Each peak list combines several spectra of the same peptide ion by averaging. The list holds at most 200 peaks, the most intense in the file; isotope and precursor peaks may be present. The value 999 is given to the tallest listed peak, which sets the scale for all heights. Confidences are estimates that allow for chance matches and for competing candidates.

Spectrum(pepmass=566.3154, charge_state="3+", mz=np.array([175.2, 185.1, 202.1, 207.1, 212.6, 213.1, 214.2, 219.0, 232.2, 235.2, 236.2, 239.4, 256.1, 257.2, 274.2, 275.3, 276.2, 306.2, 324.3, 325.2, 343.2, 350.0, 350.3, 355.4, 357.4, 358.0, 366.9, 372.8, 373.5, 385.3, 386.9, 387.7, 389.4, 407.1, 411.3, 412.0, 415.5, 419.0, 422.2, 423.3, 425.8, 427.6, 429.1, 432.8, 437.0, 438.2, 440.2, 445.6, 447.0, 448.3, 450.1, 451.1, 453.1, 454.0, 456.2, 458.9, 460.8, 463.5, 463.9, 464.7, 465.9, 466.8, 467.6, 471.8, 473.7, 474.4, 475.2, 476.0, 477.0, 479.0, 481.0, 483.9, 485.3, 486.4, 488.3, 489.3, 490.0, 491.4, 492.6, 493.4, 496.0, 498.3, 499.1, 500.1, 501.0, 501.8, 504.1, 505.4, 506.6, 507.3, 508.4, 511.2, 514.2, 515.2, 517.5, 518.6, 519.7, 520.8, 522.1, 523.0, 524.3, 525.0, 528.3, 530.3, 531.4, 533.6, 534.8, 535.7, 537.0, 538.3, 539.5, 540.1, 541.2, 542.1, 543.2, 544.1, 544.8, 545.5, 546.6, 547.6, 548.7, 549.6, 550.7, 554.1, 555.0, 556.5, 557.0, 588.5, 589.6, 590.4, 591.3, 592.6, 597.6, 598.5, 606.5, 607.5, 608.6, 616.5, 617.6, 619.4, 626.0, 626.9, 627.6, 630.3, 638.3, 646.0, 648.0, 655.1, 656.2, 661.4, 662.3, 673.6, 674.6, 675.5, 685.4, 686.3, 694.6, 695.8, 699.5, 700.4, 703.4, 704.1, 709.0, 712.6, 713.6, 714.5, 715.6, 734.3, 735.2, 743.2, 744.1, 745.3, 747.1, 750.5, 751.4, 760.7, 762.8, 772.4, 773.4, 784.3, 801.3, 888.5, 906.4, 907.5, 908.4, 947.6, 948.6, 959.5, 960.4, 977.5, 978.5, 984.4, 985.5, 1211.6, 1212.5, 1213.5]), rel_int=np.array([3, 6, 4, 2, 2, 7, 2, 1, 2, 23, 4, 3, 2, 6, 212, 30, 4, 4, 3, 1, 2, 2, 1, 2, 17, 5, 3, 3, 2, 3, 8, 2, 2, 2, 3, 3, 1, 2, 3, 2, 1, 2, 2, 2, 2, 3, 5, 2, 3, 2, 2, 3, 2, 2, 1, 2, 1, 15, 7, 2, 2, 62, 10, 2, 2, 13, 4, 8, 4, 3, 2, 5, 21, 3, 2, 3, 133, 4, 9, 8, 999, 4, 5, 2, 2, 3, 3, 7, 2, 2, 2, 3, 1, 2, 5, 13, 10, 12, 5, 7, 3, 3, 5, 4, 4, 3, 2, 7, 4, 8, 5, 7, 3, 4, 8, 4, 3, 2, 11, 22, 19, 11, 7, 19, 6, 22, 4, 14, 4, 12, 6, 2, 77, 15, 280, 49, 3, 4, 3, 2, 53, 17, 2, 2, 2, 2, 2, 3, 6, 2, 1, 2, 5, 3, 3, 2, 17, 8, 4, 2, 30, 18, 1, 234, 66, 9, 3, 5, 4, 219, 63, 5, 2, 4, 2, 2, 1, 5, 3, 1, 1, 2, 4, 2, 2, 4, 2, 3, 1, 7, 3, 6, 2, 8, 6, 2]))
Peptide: LVPHATMPHPVKDVR
Chance of being right: 0.99
Explained intensity: 56%; Cleavages seen: 3 of 14; From protein: Ribosomal RNA small subunit methyltransferase A (rsmA, P06992); Protein positions: 194-208; Order taken from the database: L1-V2, P3-H4, A5-D13, V14-R15
Marked peaks: 274.2 y(2), 490.0 y(13)-H2O(3+) or y(13)-NH3(3+), 496.0 y(13)(3+), 626.0 y(11)(2+), 703.4 b(13)-H2O(2+), 712.6 b(13)(2+), 743.2 y(13)(2+)

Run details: This one is from Escherichia coli. The fragments were produced by CID. The fragment scans are low resolution (about ±0.5 m/z).